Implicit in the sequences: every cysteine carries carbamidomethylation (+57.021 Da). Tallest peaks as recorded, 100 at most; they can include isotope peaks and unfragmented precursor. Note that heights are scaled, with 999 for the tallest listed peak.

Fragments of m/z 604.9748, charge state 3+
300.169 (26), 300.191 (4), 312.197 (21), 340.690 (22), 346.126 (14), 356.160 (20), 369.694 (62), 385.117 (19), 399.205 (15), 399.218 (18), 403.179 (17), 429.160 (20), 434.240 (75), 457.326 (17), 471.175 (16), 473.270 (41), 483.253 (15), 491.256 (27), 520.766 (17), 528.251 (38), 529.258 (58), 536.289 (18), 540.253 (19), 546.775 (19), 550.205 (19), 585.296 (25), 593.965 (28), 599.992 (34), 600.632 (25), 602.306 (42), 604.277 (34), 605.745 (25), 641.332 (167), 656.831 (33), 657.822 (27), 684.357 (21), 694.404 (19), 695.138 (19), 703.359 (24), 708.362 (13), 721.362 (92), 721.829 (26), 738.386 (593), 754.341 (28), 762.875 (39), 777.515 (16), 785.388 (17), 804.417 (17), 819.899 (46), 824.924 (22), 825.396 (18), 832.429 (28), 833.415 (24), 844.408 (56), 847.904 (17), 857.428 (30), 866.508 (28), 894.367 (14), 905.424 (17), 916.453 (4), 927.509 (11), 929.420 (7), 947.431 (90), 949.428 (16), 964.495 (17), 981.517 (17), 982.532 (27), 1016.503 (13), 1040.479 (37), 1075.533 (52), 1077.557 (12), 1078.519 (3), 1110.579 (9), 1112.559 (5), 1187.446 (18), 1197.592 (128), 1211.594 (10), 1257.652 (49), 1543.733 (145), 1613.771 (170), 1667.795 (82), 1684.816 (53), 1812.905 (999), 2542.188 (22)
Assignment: KAATETTEDKPLESHR (prob. 99%)
Modified residues: none | Chemical formula: C75H125N23O29 | Mass error: +0.7 ppm | Share of listed intensity explained: 65% | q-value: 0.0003 | From protein: Uncharacterized protein C10orf62 homolog (Q80Y39) | Order taken from the database: A3-T4, S14-H15
Annotation:
| m/z | ion |
|---|---|
| 399.205 | y3 |
| 528.251 | y4 |
| 641.332 | y5 |
| 738.386 | y6 |
| 369.694 | y6++ |
| 981.517 | y8 |
| 491.256 | y8++ |
| 1211.594 | y10 |
| 656.831 | y11++ |
| 721.362 | y12++ |
| 1613.771 | y14 |
| 1684.816 | y15 |
| 602.306 | b6 |
| 703.359 | b7 |
| 947.431 | b9 |
| 1075.533 | b10 |
| 819.899 | b15++ |
| 964.495 | y8-NH3 |
| 546.775 | y9-H2O++ |
| 762.875 | y13-H2O++ |
| 1667.795 | y15-NH3 |
| 483.253 | b5-H2O |
| 585.296 | b6-NH3 |
| 929.420 | b9-H2O |
| 529.258 | b10-H2O++ |
| 1812.905 | p |
| 403.179 | int ATET |

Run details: Species of origin: Mus musculus. The sample: material: sperm from caudal epididymis; time: 8 weeks old; multiplexed genotypes: Tmem232 knockout and wild type. Proteins were digested with trypsin. The experiment used timsTOF Pro as its mass spectrometer. Where isotope peaks gave a fragment's charge, it was converted to its singly charged m/z.